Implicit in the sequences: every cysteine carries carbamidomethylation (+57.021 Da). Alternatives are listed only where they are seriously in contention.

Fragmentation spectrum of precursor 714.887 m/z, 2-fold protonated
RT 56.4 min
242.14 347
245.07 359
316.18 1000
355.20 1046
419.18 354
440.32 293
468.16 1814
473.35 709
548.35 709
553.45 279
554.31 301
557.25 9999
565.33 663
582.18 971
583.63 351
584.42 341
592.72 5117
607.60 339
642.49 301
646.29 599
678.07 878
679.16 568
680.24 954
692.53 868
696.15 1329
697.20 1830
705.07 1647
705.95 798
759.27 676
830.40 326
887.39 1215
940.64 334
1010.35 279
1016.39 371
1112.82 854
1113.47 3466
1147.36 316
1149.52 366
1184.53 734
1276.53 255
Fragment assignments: 245.07 [b2+]; 316.18 [b3+]; 419.18 [y3+]; 548.35 [y10-H2O++]; 557.25 [y10++]; 582.18 [b6-NH3+]; 592.72 [y11++]; 646.29 [y5+]; 759.27 [y6+]; 830.40 [y7+]; 887.39 [y8+]; 1010.35 [b10+]; 1016.39 [y9+]; 1113.47 [y10+]; 1147.36 [b11+]; 1184.53 [y11+]; 1276.53 [b12+]
Ranked matches: {"MLAPEGALNIHEK(+6)": "99%"}
Theoretical neutral mass: 1427.7538 Da
Share of listed intensity explained: 61%
Organism: Mus musculus
Neutral mass: 1427.759 Da

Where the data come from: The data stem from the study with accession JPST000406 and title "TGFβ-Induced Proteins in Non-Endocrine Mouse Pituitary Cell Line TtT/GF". Material from Mus musculus was analysed. Protein cleavage by trypsin. What were the spectra measured on? LTQ Orbitrap. Fragment m/z values are accurate only to about 0.5.